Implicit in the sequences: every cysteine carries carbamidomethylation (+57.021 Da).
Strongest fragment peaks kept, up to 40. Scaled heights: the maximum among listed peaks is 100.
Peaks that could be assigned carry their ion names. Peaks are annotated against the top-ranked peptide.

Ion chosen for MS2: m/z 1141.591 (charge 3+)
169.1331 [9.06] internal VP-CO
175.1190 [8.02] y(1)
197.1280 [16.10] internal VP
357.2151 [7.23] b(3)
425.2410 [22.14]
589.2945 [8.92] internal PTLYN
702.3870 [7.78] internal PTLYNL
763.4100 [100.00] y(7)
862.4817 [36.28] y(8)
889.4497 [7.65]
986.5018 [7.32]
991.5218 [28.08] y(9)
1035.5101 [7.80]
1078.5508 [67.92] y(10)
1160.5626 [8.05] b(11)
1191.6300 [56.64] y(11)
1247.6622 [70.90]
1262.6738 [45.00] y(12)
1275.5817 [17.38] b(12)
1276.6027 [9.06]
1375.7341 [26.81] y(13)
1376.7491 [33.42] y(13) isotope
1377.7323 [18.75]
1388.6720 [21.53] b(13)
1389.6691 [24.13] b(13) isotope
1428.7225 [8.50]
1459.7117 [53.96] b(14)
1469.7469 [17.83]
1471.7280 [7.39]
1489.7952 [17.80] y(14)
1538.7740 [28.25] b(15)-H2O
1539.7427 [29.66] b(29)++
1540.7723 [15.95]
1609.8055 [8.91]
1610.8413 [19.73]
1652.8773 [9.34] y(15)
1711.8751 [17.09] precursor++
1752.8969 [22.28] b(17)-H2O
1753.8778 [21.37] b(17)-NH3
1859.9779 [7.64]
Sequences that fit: {"KLDPESFGSQADIAPTLYNLALSEVPYSALGR": "confident, 99%"}
Modified residues: none
Formula: C154H240N38O50
Backbone bonds with an ion: 16 of 31
From protein: Phosphoglycerol transferase (Bd2574, Q6MK39)
Protein positions: 597-628
Measured neutral mass: 3421.751 Da
Order not fixed by the main ion series: K1-D3, P4-A11, P15-L17, P26-A29, L30-G31

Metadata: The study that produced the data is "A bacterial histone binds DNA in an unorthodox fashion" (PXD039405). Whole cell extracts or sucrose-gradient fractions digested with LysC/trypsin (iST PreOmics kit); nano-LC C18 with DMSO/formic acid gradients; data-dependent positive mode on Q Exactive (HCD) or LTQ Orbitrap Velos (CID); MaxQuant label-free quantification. Sample details: organism: Bdellovibrio bacteriovorus; material: cells; extract: whole cell extract; method: Q Exactive, HCD, 120 min gradient. Digestion: trypsin. The fragments were produced by HCD.